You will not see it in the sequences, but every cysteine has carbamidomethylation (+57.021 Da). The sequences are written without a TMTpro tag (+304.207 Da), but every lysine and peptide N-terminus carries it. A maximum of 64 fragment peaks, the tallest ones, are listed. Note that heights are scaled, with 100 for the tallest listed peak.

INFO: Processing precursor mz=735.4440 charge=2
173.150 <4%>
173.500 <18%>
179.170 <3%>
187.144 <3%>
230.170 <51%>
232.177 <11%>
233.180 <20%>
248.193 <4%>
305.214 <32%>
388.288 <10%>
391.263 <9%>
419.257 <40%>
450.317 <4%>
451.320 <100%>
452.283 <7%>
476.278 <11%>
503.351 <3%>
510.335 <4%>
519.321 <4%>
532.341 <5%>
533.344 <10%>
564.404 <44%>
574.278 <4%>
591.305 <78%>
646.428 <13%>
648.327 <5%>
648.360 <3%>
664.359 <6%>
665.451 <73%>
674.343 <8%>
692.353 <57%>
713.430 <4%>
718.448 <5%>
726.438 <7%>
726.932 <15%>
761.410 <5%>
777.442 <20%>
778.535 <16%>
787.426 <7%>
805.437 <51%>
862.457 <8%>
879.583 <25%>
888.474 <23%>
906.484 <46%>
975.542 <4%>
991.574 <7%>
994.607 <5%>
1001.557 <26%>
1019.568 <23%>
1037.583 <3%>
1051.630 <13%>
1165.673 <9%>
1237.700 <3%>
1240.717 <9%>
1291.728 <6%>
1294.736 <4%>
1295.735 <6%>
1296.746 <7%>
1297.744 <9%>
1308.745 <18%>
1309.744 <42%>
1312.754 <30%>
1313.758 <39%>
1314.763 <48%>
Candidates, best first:
1. NGDTITIK | firm, 99%
Modifications: only the fixed ones
Calculated mass: 1468.8746 Da
Precursor mass error: -0.8 ppm
Matched intensity: 63%
Backbone bonds with an ion: 7 of 7
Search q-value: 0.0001
From protein: Fatty acid-binding protein, heart (Fabp3, P07483)
Location: 46-53
Precursor neutral mass: 1468.873 Da
Annotated peaks: {"305.214": "tag ion", "391.263": "a1", "419.257": "b1", "451.320": "y1", "476.278": "b2", "564.404": "y2", "574.278": "b3-NH3", "591.305": "b3", "664.359": "a4", "665.451": "y3", "674.343": "b4-H2O", "692.353": "b4", "726.438": "p-H2O++", "726.932": "p-NH3++", "777.442": "a5", "778.535": "y4", "787.426": "b5-H2O", "805.437": "b5", "879.583": "y5", "888.474": "b6-H2O", "906.484": "b6", "991.574": "a7", "994.607": "y6", "1001.557": "b7-H2O", "1019.568": "b7", "1051.630": "y7"}

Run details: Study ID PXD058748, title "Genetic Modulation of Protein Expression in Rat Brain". The sample was sourced from Rattus norvegicus. Sample conditions: material: whole brain. Enzymatic digestion was performed using trypsin. Instrument: Orbitrap Fusion (fragmentation by HCD).